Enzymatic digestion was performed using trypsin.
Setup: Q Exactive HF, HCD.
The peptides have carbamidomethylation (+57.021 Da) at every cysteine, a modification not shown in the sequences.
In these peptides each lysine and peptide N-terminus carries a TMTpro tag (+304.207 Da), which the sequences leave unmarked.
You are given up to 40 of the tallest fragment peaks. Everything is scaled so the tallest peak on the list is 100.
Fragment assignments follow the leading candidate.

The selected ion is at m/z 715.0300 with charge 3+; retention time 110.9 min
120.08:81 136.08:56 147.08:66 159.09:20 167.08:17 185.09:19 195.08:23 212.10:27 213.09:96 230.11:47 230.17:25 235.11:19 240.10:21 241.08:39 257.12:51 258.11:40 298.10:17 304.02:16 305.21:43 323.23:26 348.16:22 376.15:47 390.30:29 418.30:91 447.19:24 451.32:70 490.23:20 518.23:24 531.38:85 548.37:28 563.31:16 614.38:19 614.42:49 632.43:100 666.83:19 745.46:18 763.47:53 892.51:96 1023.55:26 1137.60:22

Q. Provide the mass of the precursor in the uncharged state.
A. Multiplying (m/z − 1.00728) by 3 gives a neutral mass of 2142.068 Da.

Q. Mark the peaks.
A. y1 +Q at 147.08, b1 +L at 418.30, b2 +L at 531.38, b3 +T at 632.43, b4 +M at 763.47, b5 +E at 892.51, b6 +M at 1023.55, b7 +N at 1137.60, y2-H2O at 257.12, y2-NH3 at 258.11, b3-H2O at 614.42, b4-H2O at 745.46, a1 at 390.30, internal PD-CO at 185.09, internal NP at 212.10, internal PD at 213.09, internal TQ at 230.11, internal YA at 235.11, internal PDY at 376.15, internal PDYA at 447.19, internal PDYAA at 518.23, imm Y at 136.08, whole tag at 305.21

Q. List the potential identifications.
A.
1. LLTMEMNPDYAAITQQ 0.99

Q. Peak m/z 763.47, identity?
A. The ion b4 accounts for m/z 763.47: the first 4 residues (LLTM), charge 1+.

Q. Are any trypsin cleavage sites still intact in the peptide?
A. No missed cleavages.

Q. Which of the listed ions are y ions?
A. y1.